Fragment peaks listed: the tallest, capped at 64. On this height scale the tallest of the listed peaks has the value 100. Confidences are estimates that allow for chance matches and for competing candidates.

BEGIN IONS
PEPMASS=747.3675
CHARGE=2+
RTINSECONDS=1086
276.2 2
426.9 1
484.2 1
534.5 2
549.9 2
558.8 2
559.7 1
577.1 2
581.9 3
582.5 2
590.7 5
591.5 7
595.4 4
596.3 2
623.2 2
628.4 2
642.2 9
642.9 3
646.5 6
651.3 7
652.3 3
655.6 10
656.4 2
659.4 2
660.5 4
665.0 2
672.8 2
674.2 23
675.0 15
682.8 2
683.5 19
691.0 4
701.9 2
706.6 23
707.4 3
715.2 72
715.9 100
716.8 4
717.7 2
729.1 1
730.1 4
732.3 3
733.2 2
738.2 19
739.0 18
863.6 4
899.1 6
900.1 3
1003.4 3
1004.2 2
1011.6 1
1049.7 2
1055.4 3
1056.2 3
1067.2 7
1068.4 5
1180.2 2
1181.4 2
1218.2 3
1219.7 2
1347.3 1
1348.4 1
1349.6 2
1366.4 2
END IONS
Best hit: IAELGM[Oxidation]MHRYEK (confidence 0.90); alternatively IAELGMM[Oxidation]HRYEK (confidence 0.10)
The doubt is over which residue is modified.
Mods: oxidation on M6
Elemental formula: C64H104N18O19S2
Backbone bonds with an ion: 8 of 11
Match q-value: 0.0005
Source protein: Threonine--tRNA ligase (thrS, A0A2T5IQX5)
Identified fragments for the leading candidate:
m/z 715.2: y5-NH3
m/z 674.2: b11 2+
m/z 738.2: p-H2O 2+
m/z 655.6: y10 2+
m/z 1067.2: y8
m/z 590.7: y9 2+
m/z 1068.4: y8 13C
m/z 691.0: y11 2+
m/z 595.4: y4
m/z 1055.4: b9
m/z 732.3: y5
m/z 1056.2: b9 13C
m/z 733.2: y5 13C

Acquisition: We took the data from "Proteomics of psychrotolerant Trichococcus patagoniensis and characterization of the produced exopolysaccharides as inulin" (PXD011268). The sample was obtained from Trichococcus patagoniensis. Sample conditions: strain: DSM 18806T; material: cells; treatment: growth at 30 °C; extract: French press lysate, in-gel tryptic digest; fraction: gel slice a. Enzyme: trypsin. The measurements used LTQ Orbitrap as the mass spectrometer and CID for fragmentation. Fragments were measured at unit resolution, so match them within 0.5 m/z.